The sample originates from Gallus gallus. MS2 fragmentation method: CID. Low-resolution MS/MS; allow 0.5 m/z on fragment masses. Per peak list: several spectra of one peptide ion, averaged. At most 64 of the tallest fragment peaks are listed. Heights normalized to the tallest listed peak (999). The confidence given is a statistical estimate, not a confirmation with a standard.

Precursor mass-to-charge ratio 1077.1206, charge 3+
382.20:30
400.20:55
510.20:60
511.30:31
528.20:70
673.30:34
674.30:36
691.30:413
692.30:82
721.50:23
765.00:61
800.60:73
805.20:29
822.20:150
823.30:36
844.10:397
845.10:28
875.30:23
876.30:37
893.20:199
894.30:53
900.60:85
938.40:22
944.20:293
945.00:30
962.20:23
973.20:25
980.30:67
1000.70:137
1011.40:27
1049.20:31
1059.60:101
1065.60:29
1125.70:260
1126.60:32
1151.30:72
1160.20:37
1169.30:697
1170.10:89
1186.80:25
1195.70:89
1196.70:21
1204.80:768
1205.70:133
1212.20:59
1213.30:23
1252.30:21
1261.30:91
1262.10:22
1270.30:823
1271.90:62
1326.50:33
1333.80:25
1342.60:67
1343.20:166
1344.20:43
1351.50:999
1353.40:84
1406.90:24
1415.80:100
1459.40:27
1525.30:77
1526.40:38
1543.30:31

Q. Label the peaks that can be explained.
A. 844.10 (y14²⁺), 900.60 (y15²⁺), 1000.70 (y17²⁺), 1125.70 (y19²⁺), 1169.30 (y20²⁺), 1204.80 (y21²⁺), 1270.30 (y22²⁺), 1351.50 (y23²⁺), 1415.80 (y24²⁺), 400.20 (b4), 528.20 (b5), 691.30 (b6), 822.20 (b7), 893.20 (b8), 980.30 (b9), 1195.70 (y21-H2O²⁺), 510.20 (b5-H2O), 805.20 (b7-NH3), 875.30 (b8-H2O), 876.30 (b8-NH3), 962.20 (b9-H2O), 944.20 (y16²⁺ or y24³⁺), 1261.30 (y22-H2O²⁺ or y22-NH3²⁺), 692.30 (b6 iso1), 823.30 (b7 iso1), 894.30 (b8 iso1)

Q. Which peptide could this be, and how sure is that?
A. Q(pyro)SNSQYMASSYLSLSASDWSSHETYTC(cam)R (99%)

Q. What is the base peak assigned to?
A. m/z 1351.50 is identified as y23²⁺, representing the last 23 residues (YMASSYLSLSASDWSSHETYTCR), charge 2+.

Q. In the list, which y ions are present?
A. y14, y15, y17, y19, y20, y21, y22, y23 and y24.

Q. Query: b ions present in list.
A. b4, b5, b6, b7, b8 and b9.